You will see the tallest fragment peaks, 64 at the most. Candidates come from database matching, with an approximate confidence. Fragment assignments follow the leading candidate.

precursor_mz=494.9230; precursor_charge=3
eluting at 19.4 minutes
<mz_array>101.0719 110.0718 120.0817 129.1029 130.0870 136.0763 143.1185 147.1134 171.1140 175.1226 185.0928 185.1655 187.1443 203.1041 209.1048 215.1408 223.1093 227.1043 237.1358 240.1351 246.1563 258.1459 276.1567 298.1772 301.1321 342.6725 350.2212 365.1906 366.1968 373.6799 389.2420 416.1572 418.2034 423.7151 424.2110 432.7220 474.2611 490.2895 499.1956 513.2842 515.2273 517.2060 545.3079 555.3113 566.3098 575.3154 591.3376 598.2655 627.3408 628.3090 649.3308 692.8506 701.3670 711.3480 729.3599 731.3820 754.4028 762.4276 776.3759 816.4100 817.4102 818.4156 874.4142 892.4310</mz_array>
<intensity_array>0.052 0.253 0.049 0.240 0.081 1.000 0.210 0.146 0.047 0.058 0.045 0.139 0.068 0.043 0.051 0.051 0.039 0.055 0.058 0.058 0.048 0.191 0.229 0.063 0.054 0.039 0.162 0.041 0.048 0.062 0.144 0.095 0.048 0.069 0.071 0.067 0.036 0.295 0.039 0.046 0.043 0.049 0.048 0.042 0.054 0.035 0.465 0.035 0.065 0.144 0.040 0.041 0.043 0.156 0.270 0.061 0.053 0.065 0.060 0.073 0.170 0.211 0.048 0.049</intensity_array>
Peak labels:
y(1)	147.11
y(2)	276.16
y(3)	389.24
y(4)	490.29
y(5)	591.34
y(6)	754.40
b(3)	350.22
b(4)	513.28
b(5)	628.31
b(6)	729.36
b(7)	892.43
y(1)-H2O	129.10
y(1)-NH3	130.09
y(2)-H2O	258.15
y(4)-NH3^2	237.14
b(6)-H2O	711.35
b(7)-H2O	874.41
a(2)	185.17
a(6)	701.37
int. TT-H2O	185.09
int. TI-CO	187.14
int. TT	203.10
int. TI	215.14
int. HY	301.13
int. HYD	416.16
int. VHYD	515.23
int. HYDT	517.21
Imm-H	110.07
Imm-Y	136.08
Proposed peptide: LVHYDTYTTIEK 99%
Chemical formula: C68H103N15O22; Calculated mass: 1481.7402 Da; Mass error: +4.7 ppm; Matched intensity: 67%; Backbone bonds with an ion: 9 of 11; Protein: DRTGG domain-containing protein (SAMN02745219_01242, A0A1M6EMC6); Protein positions: 301-312; Precursor neutral mass: 1481.747 Da; Specificity: one end was not made by the enzyme

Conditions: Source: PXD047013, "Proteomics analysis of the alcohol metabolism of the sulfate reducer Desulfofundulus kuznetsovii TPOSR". Source species: Desulfofundulus sp. TPOSR. Peptides were generated by digestion with trypsin. Acquired on Orbitrap Exploris 480 with HCD.